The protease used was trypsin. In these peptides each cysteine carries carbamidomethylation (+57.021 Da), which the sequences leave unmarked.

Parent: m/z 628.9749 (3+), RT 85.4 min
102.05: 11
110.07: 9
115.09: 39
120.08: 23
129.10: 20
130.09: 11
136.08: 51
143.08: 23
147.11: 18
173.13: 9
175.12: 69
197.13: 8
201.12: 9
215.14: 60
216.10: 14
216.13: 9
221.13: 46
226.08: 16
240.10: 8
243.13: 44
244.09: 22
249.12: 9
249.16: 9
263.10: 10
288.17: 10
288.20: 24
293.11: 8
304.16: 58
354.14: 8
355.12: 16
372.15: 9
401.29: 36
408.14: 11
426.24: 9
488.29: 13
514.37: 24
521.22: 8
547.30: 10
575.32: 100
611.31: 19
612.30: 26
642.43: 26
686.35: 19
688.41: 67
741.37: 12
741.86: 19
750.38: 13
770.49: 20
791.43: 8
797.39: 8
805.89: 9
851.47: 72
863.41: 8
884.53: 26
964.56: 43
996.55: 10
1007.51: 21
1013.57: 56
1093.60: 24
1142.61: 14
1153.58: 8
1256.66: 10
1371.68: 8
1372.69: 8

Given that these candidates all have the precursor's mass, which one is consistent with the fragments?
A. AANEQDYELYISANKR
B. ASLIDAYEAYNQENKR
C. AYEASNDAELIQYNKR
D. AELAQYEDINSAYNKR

Choose A, AANEQDYELYISANKR. Series b and y, matched ions: 15 for A, 2 for B, 1 for C and 1 for D.

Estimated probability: 99%
Ions assigned:
immonium E	102.05
a2	115.09
immonium Y	136.08
b2	143.08
int IS-28	173.13
y1	175.12
int IS	201.12
int EL-28	215.14
int NE-28	216.10
int NE-18	226.08
b3-17	240.10
int EL	243.13
int NE	244.09
y5^2	288.17
int YE	293.11
int NEQ-18	354.14
int NEQ	372.15
int DYE	408.14
y7^2	426.24
y4	488.29
int DYEL	521.22
y9^2	547.30
y5	575.32
y11^2	686.35
y6	688.41
y12-18^2	741.37
y12-17^2	741.86
y12^2	750.38
y13-18^2	805.89
y7	851.47
y14-17^2	863.41
y8	964.56
y9	1093.60
y10	1256.66
y11	1371.68
y11 isotope	1372.69